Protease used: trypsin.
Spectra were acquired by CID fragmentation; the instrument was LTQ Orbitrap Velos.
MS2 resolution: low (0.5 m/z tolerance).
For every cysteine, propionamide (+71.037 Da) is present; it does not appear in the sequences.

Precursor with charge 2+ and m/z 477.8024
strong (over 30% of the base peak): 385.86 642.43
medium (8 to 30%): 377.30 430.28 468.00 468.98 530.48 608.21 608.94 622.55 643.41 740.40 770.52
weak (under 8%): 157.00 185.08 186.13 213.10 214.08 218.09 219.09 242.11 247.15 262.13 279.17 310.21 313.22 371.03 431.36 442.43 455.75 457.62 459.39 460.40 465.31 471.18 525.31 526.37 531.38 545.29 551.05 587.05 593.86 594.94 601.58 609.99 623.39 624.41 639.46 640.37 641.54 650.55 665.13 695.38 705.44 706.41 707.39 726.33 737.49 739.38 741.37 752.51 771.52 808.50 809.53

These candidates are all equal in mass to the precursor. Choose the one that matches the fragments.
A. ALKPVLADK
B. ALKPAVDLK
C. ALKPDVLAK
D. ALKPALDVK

C fits best.

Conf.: confident
Marked peaks: {"430.28": "y4", "545.29": "y5", "642.43": "y6", "770.52": "y7", "385.86": "y7++", "185.08": "b2", "525.31": "b5", "737.49": "b7", "808.50": "b8", "752.51": "y7-H2O", "431.36": "y4 13C", "526.37": "b5 13C", "643.41": "y6 13C", "771.52": "y7 13C", "809.53": "b8 13C"}